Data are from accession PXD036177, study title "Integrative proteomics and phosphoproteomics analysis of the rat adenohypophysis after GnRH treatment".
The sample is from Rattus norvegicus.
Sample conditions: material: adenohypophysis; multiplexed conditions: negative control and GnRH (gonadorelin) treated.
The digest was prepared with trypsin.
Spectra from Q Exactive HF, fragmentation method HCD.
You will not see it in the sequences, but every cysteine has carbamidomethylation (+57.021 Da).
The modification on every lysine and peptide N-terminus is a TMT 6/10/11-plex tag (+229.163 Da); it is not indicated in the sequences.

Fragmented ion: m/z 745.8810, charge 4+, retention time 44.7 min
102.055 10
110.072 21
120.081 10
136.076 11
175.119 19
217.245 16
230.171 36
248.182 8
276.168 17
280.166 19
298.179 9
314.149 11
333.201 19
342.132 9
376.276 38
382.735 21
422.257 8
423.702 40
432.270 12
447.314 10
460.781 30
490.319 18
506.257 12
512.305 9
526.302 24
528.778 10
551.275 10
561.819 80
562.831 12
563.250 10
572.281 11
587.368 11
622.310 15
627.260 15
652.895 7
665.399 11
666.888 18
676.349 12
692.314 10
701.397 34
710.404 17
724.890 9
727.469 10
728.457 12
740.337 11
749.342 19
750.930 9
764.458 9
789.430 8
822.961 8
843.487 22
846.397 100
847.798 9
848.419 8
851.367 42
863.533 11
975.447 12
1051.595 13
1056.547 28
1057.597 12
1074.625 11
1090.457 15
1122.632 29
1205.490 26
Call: LGQHVVGMAPLSVGSLDDEPGGETETR, 0.99
Mods: only the fixed ones | Molecular formula: C123[13C]4H207N34[15N]O45S | Monoisotopic mass: 2979.4811 Da | Explained intensity: 61% | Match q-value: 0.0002 | Precursor neutral mass: 2979.495 Da | Stretches of unproven order: L1-H4, P10-L11, V13-L16, G21-E23, T24-E25
Fragment assignments: 175.119 y1; 276.168 y2; 506.257 y4; 749.342 y7; 846.397 y8; 423.702 y8^2; 975.447 y9; 1090.457 y10; 1205.490 y11; 665.399 b4; 333.201 b4^2; 764.458 b5; 382.735 b5^2; 863.533 b6; 432.270 b6^2; 460.781 b7^2; 1051.595 b8; 526.302 b8^2; 1122.632 b9; 561.819 b9^2; 666.888 b11^2; 710.404 b12^2; 701.397 b12-18^2; 750.930 b13-18^2; 822.961 b15-18^2; 280.166 internal-PLS-18; 298.179 internal-PLS; 342.132 internal-DEP; 102.055 imm. E; 110.072 imm. H; 230.171 tag ion